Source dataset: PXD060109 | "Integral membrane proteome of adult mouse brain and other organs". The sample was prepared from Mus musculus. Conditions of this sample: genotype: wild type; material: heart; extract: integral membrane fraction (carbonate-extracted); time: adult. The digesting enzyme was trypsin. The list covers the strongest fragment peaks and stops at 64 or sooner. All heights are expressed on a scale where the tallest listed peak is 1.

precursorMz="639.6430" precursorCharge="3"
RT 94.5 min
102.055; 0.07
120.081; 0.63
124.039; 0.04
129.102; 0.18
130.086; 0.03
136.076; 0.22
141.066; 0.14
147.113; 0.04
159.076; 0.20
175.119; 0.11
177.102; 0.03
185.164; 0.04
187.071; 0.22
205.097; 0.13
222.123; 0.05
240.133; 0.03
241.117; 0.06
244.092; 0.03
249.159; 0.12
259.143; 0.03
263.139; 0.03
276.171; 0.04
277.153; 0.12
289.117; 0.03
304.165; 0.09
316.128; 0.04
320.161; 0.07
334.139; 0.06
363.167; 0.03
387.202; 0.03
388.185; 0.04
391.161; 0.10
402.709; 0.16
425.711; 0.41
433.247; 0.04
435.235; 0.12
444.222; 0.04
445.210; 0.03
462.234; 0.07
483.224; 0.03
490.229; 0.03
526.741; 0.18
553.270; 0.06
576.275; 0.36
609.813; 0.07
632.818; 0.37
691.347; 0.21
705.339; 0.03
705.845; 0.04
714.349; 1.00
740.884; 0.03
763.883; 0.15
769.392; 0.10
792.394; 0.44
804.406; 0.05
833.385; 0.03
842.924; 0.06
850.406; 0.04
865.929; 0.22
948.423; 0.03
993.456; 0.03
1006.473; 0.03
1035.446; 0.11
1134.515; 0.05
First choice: GEFGVYLVSDGS[Formyl]SRPYR [0.45]; alternatively GEFGVYLVSDGSS[Formyl]RPYR [0.45]
From protein: NADH dehydrogenase [ubiquinone] iron-sulfur protein 2, mitochondrial (Ndufs2, Q91WD5)
Protein positions: 405-421
Taxon: Mus musculus
Neutral mass: 1915.907 Da
Ion assignments (best match):
102.055; 0.07 (immonium E)
120.081; 0.63 (immonium F)
124.039; 0.04 (unassigned)
129.102; 0.18 (unassigned)
130.086; 0.03 (unassigned)
136.076; 0.22 (immonium Y)
141.066; 0.14 (unassigned)
147.113; 0.04 (unassigned)
159.076; 0.20 (a2)
175.119; 0.11 (y1)
177.102; 0.03 (FG-CO internal)
185.164; 0.04 (unassigned)
187.071; 0.22 (b2)
205.097; 0.13 (FG internal)
222.123; 0.05 (unassigned)
240.133; 0.03 (unassigned)
241.117; 0.06 (unassigned)
244.092; 0.03 (unassigned)
249.159; 0.12 (YL-CO internal)
259.143; 0.03 (unassigned)
263.139; 0.03 (VY internal)
276.171; 0.04 (unassigned)
277.153; 0.12 (YL internal)
289.117; 0.03 (unassigned)
304.165; 0.09 (FGV internal)
316.128; 0.04 (b3-H2O)
320.161; 0.07 (GVY internal)
334.139; 0.06 (b3)
363.167; 0.03 (a4)
387.202; 0.03 (unassigned)
388.185; 0.04 (unassigned)
391.161; 0.10 (b4)
402.709; 0.16 (unassigned)
425.711; 0.41 (y7^2)
433.247; 0.04 (GVYL internal)
435.235; 0.12 (y3)
444.222; 0.04 (unassigned)
445.210; 0.03 (unassigned)
462.234; 0.07 (a5)
483.224; 0.03 (y8^2)
490.229; 0.03 (b5)
526.741; 0.18 (y9^2)
553.270; 0.06 (unassigned)
576.275; 0.36 (y10^2)
609.813; 0.07 (unassigned)
632.818; 0.37 (y11^2)
691.347; 0.21 (unassigned)
705.339; 0.03 (y12-H2O^2)
705.845; 0.04 (y12-H2O^2 iso1)
714.349; 1.00 (y12^2)
740.884; 0.03 (unassigned)
763.883; 0.15 (y13^2)
769.392; 0.10 (unassigned)
792.394; 0.44 (y14^2)
804.406; 0.05 (unassigned)
833.385; 0.03 (y7-NH3)
842.924; 0.06 (unassigned)
850.406; 0.04 (unassigned)
865.929; 0.22 (y15^2)
948.423; 0.03 (y8-NH3)
993.456; 0.03 (unassigned)
1006.473; 0.03 (unassigned)
1035.446; 0.11 (y9-NH3)
1134.515; 0.05 (y10-NH3)